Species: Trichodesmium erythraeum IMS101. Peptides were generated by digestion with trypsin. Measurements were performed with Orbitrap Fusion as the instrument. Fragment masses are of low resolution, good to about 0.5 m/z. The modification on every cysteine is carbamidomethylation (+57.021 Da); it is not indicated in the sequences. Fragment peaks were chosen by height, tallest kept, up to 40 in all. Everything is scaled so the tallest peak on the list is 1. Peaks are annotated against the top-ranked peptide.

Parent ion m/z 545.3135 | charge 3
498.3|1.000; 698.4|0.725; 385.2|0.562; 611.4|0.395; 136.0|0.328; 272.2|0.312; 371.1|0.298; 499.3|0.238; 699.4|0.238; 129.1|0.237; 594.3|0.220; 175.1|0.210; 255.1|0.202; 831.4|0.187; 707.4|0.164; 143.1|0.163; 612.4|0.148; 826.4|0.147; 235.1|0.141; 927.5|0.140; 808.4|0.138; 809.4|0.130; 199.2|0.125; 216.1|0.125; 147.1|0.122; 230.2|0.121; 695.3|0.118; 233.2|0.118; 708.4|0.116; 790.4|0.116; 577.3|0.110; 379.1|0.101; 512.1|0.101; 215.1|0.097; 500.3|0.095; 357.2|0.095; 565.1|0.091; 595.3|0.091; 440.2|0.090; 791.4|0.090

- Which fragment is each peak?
  136.0 immonium Y, 175.1 y1, 216.1 b2, 272.2 y2, 385.2 y3, 498.3 y4, 499.3 y4 13C, 577.3 b5-17, 594.3 b5, 595.3 b5 13C, 611.4 y5, 612.4 y5 13C, 698.4 y6, 699.4 y6 13C, 707.4 b6, 790.4 b7-18, 808.4 b7, 826.4 y7, 927.5 y8

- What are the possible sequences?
  SKTNYLTQSLLLPR
Match confidence: very strong

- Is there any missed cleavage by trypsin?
  Missed cleavage count: 1; located after K2.

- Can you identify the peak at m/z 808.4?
  At m/z 808.4: b7, corresponding to the first 7 residues (SKTNYLT), charge 1+.